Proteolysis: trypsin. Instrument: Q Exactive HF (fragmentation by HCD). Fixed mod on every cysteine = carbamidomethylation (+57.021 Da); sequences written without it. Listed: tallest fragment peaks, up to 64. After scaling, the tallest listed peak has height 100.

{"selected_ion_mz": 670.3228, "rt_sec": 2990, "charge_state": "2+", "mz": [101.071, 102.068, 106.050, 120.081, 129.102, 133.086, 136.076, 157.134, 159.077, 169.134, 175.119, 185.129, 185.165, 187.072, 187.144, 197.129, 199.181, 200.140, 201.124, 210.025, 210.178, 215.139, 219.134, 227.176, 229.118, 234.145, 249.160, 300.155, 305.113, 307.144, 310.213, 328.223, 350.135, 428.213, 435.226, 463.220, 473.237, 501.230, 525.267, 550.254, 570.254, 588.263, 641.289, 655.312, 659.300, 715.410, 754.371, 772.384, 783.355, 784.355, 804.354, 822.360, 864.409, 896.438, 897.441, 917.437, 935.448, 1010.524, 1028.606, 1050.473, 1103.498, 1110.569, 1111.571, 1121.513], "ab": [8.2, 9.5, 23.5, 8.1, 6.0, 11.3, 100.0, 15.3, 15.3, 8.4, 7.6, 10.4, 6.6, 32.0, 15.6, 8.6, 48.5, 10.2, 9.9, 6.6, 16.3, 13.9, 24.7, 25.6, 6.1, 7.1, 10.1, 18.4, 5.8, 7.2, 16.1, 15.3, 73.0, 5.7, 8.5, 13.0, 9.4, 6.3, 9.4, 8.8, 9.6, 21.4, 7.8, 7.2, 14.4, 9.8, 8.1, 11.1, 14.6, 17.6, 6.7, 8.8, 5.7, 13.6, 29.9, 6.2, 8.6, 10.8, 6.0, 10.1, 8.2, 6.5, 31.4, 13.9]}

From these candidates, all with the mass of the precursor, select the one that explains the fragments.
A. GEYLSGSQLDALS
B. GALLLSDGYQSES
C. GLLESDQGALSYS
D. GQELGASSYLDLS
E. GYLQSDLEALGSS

Best fit: A
Matched ions (b and y): 10 for A, 1 for B, 1 for C, 4 for D and 1 for E.

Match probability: 0.99
Matched peaks: 101.071 imm. Q, 106.050 y1, 136.076 imm. Y, 159.077 a2, 187.072 b2, 201.124 y2-18, 219.134 y2, 300.155 LDA internal, 350.135 b3, 428.213 QLDA internal, 435.226 a4, 463.220 b4, 550.254 b5, 772.384 y8-18, 804.354 b8-18, 822.360 b8, 917.437 b9-18, 935.448 b9, 1050.473 b10, 1103.498 b11-18, 1121.513 b11